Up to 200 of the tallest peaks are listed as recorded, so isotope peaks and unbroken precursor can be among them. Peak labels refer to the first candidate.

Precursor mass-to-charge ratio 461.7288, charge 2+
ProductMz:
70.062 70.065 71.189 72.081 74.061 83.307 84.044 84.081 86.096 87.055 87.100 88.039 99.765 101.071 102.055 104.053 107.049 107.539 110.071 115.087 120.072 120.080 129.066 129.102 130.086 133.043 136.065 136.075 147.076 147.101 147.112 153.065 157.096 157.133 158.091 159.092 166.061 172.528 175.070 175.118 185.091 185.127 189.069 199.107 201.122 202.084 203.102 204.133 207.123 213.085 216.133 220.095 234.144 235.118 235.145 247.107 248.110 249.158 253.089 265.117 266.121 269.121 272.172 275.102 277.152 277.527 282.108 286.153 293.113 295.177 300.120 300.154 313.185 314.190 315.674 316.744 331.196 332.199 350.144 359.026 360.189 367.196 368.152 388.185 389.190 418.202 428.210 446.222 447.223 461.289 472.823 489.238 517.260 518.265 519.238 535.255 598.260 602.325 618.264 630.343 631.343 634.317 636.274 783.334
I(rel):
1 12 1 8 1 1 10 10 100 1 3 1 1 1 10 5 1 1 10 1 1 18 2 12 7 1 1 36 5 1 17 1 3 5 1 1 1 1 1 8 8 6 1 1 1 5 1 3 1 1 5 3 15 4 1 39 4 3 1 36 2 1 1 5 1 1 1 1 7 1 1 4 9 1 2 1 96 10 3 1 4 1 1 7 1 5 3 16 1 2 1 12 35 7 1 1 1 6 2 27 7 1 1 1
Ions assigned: 147.112 = y1 +K | 234.144 = y2 +S | 331.196 = y3 +P | 446.222 = y4 +D | 517.260 = y5 +A | 630.343 = y6 +L | 315.674 = y6 2+ | 293.113 = b2 +EY | 129.102 = y1-H2O | 130.086 = y1-NH3 | 216.133 = y2-H2O | 313.185 = y3-H2O | 428.210 = y4-H2O | 275.102 = b2-H2O | 388.185 = b3-H2O | 102.055 = a1 | 265.117 = a2 | 157.096 = internal-PS-CO | 157.133 = internal-LA-CO | 185.091 = internal-PS | 185.127 = internal-LA | 213.085 = internal-DP | 249.158 = internal-YL-CO | 277.152 = internal-YL | 300.154 = internal-LAD | 70.065 = immonium P | 84.044 = immonium E-H2O | 84.081 = immonium K-NH3 | 86.096 = immonium L/I | 88.039 = immonium D | 136.075 = immonium Y | 87.100 = immonium L/I M+1 | 235.145 = y2 M+1 | 266.121 = a2 M+1 | 314.190 = y3-H2O M+1 | 332.199 = y3 M+1 | 389.190 = b3-H2O M+1 | 447.223 = y4 M+1 | 518.265 = y5 M+1 | 631.343 = y6 M+1
Hits: {"EYLADPSK": 0.99}
PTMs: none
Formula: C41H63N9O15
Monoisotopic mass: 921.4444 Da
Matched intensity: 74%

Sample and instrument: Species sampled: Mytilus edulis. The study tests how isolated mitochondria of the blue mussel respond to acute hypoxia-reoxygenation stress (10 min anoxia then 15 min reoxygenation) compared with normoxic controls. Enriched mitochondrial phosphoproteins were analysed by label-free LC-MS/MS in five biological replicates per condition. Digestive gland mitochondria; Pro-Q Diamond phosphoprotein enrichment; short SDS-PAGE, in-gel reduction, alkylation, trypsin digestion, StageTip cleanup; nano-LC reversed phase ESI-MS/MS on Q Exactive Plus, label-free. Conditions of this sample: material: digestive gland mitochondria; extract: phosphoprotein enrichment; treatment: hypoxia-reoxygenation (10 min anoxia, 15 min reoxygenation). Proteolysis: trypsin.